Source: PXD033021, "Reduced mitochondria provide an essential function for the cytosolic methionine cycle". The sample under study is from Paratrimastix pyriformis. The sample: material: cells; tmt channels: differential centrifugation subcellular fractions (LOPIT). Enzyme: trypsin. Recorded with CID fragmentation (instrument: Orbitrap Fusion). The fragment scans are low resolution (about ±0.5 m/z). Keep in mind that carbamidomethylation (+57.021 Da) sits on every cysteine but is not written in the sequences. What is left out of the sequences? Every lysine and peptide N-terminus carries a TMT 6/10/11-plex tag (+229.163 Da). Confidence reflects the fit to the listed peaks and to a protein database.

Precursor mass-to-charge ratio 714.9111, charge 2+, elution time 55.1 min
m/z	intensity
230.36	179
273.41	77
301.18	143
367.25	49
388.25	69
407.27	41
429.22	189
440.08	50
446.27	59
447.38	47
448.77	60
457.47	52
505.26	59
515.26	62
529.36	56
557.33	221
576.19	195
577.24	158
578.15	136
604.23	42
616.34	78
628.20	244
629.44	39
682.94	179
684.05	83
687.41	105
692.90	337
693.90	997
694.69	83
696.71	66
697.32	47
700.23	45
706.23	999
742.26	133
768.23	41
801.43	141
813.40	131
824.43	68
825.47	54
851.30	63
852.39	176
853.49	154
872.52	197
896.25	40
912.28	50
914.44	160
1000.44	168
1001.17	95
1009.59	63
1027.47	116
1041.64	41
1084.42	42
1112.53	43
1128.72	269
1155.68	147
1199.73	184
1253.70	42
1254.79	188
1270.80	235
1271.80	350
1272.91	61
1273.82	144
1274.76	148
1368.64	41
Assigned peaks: 515.26 = y4; 616.34 = y5; 687.41 = y6; 801.43 = y7; 872.52 = y8; 1000.44 = y9; 1128.72 = y10; 301.18 = b1; 429.22 = b2; 557.33 = b3; 628.20 = b4; 742.26 = b5; 813.40 = b6; 914.44 = b7; 1027.47 = b8; 1155.68 = b9; 1254.79 = b10; 1009.59 = b8-H2O; 529.36 = a3; 706.23 = precursor-H2O^2
Hits:
1. AQQANATLQVR [confident]
PTMs: only the fixed ones | Monoisotopic mass: 1427.8048 Da | Precursor error: +2.0 ppm | Intensity explained: 42% | Backbone bonds with an ion: 10 of 10 | Taxon: Paratrimastix pyriformis | Precursor neutral mass: 1427.808 Da | Order not fixed by the main ion series: none